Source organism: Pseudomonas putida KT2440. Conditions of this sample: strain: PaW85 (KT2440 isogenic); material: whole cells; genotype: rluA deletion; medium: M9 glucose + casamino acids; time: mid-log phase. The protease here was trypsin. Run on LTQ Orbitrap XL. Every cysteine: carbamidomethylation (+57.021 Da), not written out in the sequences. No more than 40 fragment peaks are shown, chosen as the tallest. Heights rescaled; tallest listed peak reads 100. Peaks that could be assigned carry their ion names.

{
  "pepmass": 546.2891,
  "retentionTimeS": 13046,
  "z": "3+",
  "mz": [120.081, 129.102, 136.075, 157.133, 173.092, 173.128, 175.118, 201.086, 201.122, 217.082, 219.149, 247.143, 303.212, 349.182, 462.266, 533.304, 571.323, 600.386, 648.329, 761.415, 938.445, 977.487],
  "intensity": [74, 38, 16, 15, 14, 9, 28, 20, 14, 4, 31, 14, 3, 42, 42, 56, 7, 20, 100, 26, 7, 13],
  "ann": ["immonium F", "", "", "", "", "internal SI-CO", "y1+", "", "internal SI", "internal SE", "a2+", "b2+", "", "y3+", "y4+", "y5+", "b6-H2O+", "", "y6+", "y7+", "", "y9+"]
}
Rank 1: VFAASIASELDALSSR [firm, 99%]
Mods: none; Formula: C71H117N19O25; Theoretical neutral mass: 1635.8468 Da; Precursor error: -0.8 ppm; Bond coverage: 8 of 15; Source protein: DUF6602 domain-containing protein (PP_3707, Q88GL4); Protein positions: 179-194; Taxon: Pseudomonas putida; Neutral mass: 1635.845 Da; Residues whose order the peaks leave open: V1-F2, A3-A7, S8-E9